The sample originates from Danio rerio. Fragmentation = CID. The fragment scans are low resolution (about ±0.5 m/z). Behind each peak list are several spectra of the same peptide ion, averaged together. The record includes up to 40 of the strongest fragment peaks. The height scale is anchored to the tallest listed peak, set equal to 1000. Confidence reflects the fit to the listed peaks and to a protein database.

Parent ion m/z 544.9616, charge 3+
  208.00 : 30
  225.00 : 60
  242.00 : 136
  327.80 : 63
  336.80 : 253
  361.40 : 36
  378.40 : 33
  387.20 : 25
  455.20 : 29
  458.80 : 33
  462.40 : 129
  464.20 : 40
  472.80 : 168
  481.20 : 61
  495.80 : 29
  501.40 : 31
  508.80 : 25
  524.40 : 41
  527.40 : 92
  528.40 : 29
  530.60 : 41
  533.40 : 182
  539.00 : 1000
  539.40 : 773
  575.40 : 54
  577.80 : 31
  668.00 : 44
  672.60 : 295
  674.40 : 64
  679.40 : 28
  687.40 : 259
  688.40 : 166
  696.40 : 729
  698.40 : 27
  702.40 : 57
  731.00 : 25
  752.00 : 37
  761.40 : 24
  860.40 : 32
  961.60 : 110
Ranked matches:
#1 LQGGKDFNTPLTVSR 99%
Chemical formula: C71H117N21O23
Intensity explained: 54%
Backbone bonds with an ion: 6 of 14
Protein match: PDZ and LIM domain protein 7 (pdlim7, Q6P7E4)
Stretches of unproven order: L1-Q2, G4-N8, P10-L11, V13-R15
Peaks accounted for: y6²⁺ (336.80); y3 (361.40); y4 (462.40); precursor-H2O³⁺ (539.00); y12²⁺ (668.00); y6 (672.60); y13-H2O²⁺ (687.40); y13²⁺ (696.40); b8 (860.40); b9 (961.60)